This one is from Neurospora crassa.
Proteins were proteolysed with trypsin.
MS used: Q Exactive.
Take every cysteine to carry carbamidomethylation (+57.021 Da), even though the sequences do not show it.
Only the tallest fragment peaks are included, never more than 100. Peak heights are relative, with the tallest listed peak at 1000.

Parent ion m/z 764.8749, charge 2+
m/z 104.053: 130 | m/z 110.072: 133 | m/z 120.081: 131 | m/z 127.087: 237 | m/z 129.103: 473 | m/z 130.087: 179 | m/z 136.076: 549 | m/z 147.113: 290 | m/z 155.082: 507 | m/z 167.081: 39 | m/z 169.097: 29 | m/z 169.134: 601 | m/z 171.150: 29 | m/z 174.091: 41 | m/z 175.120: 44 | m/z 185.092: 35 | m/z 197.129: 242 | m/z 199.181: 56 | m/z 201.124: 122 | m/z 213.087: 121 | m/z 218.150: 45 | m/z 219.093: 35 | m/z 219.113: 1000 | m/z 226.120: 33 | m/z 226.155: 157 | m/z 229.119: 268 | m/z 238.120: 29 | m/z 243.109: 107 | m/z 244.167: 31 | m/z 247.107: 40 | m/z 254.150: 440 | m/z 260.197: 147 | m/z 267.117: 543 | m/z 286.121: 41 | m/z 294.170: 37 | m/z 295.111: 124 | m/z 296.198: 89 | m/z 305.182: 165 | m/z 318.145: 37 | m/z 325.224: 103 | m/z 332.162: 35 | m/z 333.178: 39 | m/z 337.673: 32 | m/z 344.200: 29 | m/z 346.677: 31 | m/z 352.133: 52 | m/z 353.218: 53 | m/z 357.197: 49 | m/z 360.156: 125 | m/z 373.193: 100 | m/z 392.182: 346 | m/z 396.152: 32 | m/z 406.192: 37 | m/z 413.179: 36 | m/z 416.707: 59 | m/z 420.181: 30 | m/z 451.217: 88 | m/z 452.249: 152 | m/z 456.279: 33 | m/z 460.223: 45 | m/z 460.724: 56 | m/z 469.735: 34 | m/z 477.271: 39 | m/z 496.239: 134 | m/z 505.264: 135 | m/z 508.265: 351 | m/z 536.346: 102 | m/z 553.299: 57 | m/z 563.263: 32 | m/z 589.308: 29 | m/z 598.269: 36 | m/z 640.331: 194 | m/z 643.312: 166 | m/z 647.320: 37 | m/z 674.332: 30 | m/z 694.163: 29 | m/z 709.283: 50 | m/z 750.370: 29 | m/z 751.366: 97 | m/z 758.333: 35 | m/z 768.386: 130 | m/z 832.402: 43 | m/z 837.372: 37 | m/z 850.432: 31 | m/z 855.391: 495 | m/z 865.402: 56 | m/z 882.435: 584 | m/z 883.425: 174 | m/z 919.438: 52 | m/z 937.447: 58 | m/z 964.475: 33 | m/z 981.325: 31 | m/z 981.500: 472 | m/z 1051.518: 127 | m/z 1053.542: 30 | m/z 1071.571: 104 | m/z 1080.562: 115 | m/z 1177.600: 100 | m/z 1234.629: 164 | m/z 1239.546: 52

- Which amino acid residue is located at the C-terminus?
  K, lysine.

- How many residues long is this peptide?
  14 residues.

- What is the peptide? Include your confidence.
  YMGPVVNQSTFSAK (0.99)

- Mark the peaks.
  - 147.113: y1
- 218.150: y2
- 305.182: y3
- 452.249: y4
- 553.299: y5
- 640.331: y6
- 768.386: y7
- 882.435: y8
- 981.500: y9
- 1080.562: y10
- 589.308: y11 2+
- 1234.629: y12
- 295.111: b2
- 352.133: b3
- 647.320: b6
- 129.103: y1-H2O
- 130.087: y1-NH3
- 201.124: y2-NH3
- 750.370: y7-H2O
- 751.366: y7-NH3
- 865.402: y8-NH3
- 964.475: y9-NH3
- 674.332: y13-H2O 2+
- 267.117: a2
- 254.150: internal-GPV
- 286.121: internal-MGP
- 296.198: internal-PVV
- 353.218: internal-GPVV
- 104.053: imm(M)
- 120.081: imm(F)
- 136.076: imm(Y)

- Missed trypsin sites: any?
  Missed sites: 0.